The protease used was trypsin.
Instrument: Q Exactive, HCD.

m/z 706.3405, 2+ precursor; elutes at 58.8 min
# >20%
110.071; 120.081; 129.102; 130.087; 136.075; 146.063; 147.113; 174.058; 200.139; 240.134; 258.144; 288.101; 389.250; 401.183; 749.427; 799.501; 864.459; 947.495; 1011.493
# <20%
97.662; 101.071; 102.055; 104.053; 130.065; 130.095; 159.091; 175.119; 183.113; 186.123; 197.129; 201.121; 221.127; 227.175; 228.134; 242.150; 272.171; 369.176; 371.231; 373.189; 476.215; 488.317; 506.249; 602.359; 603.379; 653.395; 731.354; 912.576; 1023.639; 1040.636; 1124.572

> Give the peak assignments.
147.113 is y1; 389.250 is y2; 488.317 is y3; 602.359 is y4; 749.427 is y5; 864.459 is y6; 1011.493 is y7; 506.249 is y7++; 1124.572 is y8; 174.058 is b1; 288.101 is b2; 401.183 is b3; 129.102 is y1-H2O; 130.087 is y1-NH3; 947.495 is y7-CH4SO; 146.063 is a1; 373.189 is a3; 200.139 is internal NI-CO; 228.134 is internal NI; 476.215 is internal DFNV; 104.053 is imm. M; 120.081 is imm. F

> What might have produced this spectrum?
(ac)-MNIM(ox)DFNVK(gg)K
Posterior probability: 0.99
Also possible: none found

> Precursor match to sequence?
The computed m/z is 706.3391; the error is therefore +2.0 ppm.